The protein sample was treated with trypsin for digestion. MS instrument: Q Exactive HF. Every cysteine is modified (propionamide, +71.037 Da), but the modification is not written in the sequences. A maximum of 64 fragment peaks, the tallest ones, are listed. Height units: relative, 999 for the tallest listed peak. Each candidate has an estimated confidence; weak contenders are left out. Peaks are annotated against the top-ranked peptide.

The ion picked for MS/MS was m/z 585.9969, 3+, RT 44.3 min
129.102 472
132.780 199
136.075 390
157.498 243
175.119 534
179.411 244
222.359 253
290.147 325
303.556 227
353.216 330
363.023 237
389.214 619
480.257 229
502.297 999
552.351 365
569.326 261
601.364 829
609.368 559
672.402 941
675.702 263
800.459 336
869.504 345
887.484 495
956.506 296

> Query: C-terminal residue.
R (arginine).

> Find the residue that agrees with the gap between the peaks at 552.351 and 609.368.
The gap amounts to 57.017; the matching residue is glycine (G) at residue mass 57.021.

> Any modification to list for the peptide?
No modifications to list.

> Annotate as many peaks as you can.
y1 +R 175.119, y2 +D 290.147, y3 +V 389.214, y4 +L 502.297, y5 +V 601.364, y6 +A 672.402, y7 +Q 800.459, y8 +S 887.484, b6 552.351, b7 +G 609.368, b10 +PYS 956.506, int(PAAI) 353.216, imm. Y 136.075

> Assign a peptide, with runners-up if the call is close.
KAPAAIGPYSQAVLVDR
Match probability: 0.99

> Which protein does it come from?
2-iminobutanoate/2-iminopropanoate deaminase (RIDA, Q3T114), residues 13 to 29.

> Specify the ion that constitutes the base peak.
The peak at m/z 502.297 comes from y4, that is, the last 4 residues (LVDR), charge 1+.

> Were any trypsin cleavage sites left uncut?
1, on the C-terminal side of K1.

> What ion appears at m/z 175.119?
m/z 175.119 represents y1, namely the last residue (R), charge 1+.